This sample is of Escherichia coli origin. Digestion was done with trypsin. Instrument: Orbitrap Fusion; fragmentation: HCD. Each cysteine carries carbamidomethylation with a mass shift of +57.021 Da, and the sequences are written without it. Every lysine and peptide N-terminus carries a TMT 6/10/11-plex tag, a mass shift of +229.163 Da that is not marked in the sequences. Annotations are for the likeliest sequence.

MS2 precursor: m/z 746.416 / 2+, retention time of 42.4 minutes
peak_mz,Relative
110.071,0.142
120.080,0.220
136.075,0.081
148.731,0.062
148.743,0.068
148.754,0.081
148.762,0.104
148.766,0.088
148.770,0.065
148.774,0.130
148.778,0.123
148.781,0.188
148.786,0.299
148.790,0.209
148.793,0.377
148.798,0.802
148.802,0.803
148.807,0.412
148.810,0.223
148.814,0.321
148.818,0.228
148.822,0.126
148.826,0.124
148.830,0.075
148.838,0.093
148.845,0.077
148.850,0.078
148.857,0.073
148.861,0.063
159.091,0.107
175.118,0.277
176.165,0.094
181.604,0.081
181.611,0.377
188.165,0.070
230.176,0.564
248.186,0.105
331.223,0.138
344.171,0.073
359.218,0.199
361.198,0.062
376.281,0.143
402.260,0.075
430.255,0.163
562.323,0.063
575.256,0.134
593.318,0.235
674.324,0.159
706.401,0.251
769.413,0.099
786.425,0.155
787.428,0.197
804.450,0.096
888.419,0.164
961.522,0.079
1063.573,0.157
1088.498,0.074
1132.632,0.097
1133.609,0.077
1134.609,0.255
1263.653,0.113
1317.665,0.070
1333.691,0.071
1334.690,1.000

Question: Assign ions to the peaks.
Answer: Y immonium = 136.08; W immonium = 159.09; y1 = 175.12; a1 = 331.22; y2-NH3 = 344.17; b1 = 359.22; y2 = 361.20; a2 = 402.26; b2 = 430.26; b3 = 593.32; b4 = 706.40; y7-NH3 = 769.41; y7 = 786.43; b7 = 961.52; y10 = 1133.61

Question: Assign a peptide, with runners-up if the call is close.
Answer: EAYLPASVAWR, secure, 99%

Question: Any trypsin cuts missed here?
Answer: None were missed.

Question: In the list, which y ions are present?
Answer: y1, y2, y7 and y10.

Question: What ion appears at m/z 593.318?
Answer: m/z 593.318 is b3: the first 3 residues (EAY), charge 1+.

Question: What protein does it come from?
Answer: Asparagine synthetase B [glutamine-hydrolyzing] (asnB, P22106), residues 438 to 448.